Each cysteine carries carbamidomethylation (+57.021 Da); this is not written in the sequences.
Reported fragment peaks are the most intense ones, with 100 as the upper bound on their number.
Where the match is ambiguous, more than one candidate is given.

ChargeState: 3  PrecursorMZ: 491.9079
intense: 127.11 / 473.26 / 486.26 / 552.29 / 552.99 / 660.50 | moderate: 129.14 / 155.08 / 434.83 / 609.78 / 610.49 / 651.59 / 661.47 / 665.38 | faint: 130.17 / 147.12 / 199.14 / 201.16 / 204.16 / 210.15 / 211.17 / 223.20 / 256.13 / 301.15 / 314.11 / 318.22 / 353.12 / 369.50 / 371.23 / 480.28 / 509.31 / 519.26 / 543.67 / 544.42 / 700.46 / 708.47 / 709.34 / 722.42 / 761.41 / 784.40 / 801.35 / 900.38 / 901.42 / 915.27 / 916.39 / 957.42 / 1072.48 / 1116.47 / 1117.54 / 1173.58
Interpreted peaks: y1 = 147.12; y2 = 204.16; y3 = 318.22; y5 = 519.26; y7 = 761.41; y9++ = 552.29; y10++ = 609.78; y11++ = 660.50; y12++ = 709.34; y12+++ = 473.26; b2 = 155.08; b3 = 256.13; b4 = 371.23; y1-H2O = 129.14; y3-NH3 = 301.15; y8-NH3 = 900.38; y11-H2O++ = 651.59; y11-H2O+++ = 434.83; b4-H2O = 353.12; a2 = 127.11; p-H2O+++ = 486.26; y8-NH3 M+1 = 901.42
Suggested sequence: GPTDWRLENSNGK
Estimated probability: 99%
Modified residues: none | Monoisotopic mass: 1472.7008 Da | Precursor error: +0.7 ppm | Cleavages seen: 9 of 12 | Source protein: Putative RNA-binding protein Luc7-like 1 (Luc7l, Q9CYI4) | Location: 345-357 | Organism: Mus musculus

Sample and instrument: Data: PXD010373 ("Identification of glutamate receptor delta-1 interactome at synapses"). The material is from Mus musculus. Recorded for this sample: strain: Swiss; material: brain synaptic membrane fraction; time: postnatal day 15; extract: immunoprecipitation, on-bead tryptic digest. Peptides were produced with trypsin as the protease. The mass spectrometer used was Orbitrap Fusion Lumos, with HCD as the fragmentation method. Expect fragment mass errors of up to 0.5 m/z.